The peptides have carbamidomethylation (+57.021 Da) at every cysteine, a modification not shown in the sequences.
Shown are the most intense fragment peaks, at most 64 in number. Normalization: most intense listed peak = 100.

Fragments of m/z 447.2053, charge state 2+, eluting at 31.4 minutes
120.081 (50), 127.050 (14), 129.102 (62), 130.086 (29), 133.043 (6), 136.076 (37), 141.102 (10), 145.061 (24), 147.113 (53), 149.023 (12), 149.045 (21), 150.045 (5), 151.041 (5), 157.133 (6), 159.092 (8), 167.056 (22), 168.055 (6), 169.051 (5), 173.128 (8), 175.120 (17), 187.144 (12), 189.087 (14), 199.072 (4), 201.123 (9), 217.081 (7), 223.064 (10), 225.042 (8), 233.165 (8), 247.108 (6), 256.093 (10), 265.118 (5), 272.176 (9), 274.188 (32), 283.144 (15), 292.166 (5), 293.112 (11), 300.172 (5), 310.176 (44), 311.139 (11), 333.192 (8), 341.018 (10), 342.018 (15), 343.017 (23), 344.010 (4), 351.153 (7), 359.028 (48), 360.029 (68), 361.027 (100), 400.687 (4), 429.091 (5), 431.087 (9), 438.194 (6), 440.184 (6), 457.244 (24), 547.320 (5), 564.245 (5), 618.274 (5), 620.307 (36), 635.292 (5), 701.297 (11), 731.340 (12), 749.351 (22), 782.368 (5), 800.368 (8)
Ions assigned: y1 (147.113), y2 (310.176), y3 (457.244), y4 (620.307), y5 (749.351), b2 (145.061), y1-H2O (129.102), y1-NH3 (130.086), y2-H2O (292.166), y5-H2O (731.340), b2-H2O (127.050), b3-H2O (256.093), int. EYF (440.184), immonium F (120.081), immonium Y (136.076)
Best match: GSEYFYK
ID confidence: 99%
PTMs: none
Formula: C43H56N8O13
Monoisotopic mass: 892.3967 Da
Matched intensity: 40%
Bonds covered: 5 of 6
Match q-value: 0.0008

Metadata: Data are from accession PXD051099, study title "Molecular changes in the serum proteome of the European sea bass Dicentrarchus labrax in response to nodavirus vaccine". The biological material was derived from Dicentrarchus labrax. Serum proteins run briefly into SDS-PAGE, excised as a single band, trypsin digested; peptides separated by reverse-phase nanoLC (Vanquish Neo) and analysed label-free on an Orbitrap Exploris 480. Recorded for this sample: material: blood serum. The peptides come from proteins digested with trypsin. The peptides were measured on Orbitrap Exploris 480.